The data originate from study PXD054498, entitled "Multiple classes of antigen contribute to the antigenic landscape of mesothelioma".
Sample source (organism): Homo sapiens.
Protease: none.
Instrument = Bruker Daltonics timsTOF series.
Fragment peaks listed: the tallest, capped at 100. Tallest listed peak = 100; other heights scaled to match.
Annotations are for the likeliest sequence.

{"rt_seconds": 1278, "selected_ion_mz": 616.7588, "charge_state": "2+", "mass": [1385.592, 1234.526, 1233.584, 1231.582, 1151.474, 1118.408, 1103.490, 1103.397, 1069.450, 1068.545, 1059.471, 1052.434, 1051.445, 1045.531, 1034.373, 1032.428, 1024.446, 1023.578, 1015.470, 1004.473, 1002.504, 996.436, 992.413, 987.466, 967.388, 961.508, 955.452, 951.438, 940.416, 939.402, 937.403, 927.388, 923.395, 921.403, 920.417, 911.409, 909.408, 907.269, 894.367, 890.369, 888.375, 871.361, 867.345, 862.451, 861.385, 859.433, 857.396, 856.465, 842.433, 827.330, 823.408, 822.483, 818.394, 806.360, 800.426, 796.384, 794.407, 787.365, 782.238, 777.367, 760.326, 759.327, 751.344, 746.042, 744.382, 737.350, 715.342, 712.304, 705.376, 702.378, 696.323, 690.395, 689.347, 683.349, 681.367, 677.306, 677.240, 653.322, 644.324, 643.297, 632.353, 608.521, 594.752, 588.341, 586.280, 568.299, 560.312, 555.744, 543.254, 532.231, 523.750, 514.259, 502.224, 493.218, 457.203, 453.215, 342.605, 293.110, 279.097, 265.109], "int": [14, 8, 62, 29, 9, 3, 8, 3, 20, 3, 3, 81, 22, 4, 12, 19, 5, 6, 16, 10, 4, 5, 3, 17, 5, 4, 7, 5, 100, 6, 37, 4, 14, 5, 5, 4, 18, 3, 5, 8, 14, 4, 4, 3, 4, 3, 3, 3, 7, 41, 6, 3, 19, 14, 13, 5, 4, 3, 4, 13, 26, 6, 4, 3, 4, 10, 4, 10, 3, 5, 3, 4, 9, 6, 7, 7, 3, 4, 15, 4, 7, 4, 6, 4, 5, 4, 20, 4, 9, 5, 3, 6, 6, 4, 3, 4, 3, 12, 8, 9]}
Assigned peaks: 712.304 = y5, 827.330 = y6, 940.416 = y7, 1069.450 = y8, 293.110 = b2, 806.360 = b6, 937.403 = b7, 1051.445 = b8, 279.097 = y2-NH3, 923.395 = y7-NH3, 1052.434 = y8-NH3, 909.408 = a7, 514.259 = internal ELDR
Peptide: YELDREMNY 99%
Elemental formula: C53H77N13O19S
Calculated mass: 1231.5179 Da
Share of listed intensity explained: 37%
Protein match: CREB3 regulatory factor (CREBRF, Q8IUR6)
Residues: 43-51
Organism: Homo sapiens
Measured neutral mass: 1231.503 Da
Order not shown by the fragments: R5-E6